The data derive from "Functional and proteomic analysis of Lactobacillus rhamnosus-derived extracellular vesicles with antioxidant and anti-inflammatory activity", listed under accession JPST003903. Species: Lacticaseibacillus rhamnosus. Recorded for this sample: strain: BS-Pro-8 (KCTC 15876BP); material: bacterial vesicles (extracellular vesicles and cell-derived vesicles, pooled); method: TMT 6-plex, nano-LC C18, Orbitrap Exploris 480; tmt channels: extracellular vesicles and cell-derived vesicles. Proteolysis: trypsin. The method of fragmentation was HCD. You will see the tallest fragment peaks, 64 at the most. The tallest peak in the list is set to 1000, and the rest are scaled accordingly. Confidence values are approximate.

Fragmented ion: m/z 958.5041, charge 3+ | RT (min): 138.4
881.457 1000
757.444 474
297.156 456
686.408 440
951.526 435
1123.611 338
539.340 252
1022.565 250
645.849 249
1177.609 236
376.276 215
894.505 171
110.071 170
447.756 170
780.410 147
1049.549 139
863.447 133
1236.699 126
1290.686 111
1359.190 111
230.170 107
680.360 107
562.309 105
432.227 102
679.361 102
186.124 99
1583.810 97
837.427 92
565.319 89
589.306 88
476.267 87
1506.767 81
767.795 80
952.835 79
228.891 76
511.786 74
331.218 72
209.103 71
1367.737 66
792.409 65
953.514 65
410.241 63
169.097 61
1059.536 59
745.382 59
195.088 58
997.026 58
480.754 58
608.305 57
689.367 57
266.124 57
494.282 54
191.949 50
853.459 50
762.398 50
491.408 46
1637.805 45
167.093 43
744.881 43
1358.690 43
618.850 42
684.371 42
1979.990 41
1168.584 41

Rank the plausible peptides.
1) [TMT6plex]-TYANTTPAQISEMLTAGHAFYK[TMT6plex]	99%

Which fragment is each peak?
881.457 is b6+, 757.444 is y4+, 297.156 is int PAQ, 686.408 is y3+, 951.526 is y6+, 1123.611 is y8+, 539.340 is y2+, 1022.565 is y7+, 1177.609 is b9+, 376.276 is y1+, 894.505 is y5+, 110.071 is imm. H, 447.756 is y5++, 780.410 is b5+, 1049.549 is b8+, 863.447 is b6-H2O+, 1236.699 is y9+, 1290.686 is b10+, 230.170 is tag ion, 562.309 is y8++, 679.361 is b4+, 1583.810 is y12+, 565.319 is b3+, 476.267 is y6++, 1506.767 is b12+, 952.835 is p-NH3+++, 511.786 is y7++, 331.218 is b1+, 209.103 is int HA, 1367.737 is y10+, 792.409 is y12++, 410.241 is int PAQI, 169.097 is int PA, 195.088 is int GH, 997.026 is y16++, 266.124 is int AGH, 494.282 is b2+, 853.459 is a6+, 762.398 is b5-H2O+, 1637.805 is b13+, 167.093 is int GH-CO, 618.850 is y9++, 684.371 is y10++, 1979.990 is b17+

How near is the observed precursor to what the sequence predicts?
m/z calculated: 958.5018. Resulting error: +2.4 ppm.